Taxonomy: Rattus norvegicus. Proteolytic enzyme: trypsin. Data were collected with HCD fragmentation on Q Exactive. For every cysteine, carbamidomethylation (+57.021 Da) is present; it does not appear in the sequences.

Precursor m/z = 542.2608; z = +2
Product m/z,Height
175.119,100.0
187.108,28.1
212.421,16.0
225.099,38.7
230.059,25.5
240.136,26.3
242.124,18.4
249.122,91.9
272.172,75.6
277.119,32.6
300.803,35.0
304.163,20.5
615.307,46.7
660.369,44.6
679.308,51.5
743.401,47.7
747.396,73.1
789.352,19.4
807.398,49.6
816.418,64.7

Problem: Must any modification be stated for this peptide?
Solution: Yes, oxidation on M5.

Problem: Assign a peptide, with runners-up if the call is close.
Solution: FEKDM(+15.99)IER [0.99]

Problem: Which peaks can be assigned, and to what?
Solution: 175.119 is y1+, 304.163 is y2+, 679.308 is y5+, 807.398 is y6+, 277.119 is b2+, 615.307 is y5-CH4SO+, 743.401 is y6-CH4SO+, 249.122 is a2+

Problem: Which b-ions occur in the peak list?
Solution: b2.

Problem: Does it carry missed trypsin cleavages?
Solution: Number missed: 1, directly after K3.

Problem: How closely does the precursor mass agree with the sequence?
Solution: Since the calculated m/z is 542.2606, the error works out to +0.4 ppm.

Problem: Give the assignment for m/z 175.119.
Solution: The m/z 175.119 peak is y1+, meaning the last residue (R), charge 1+.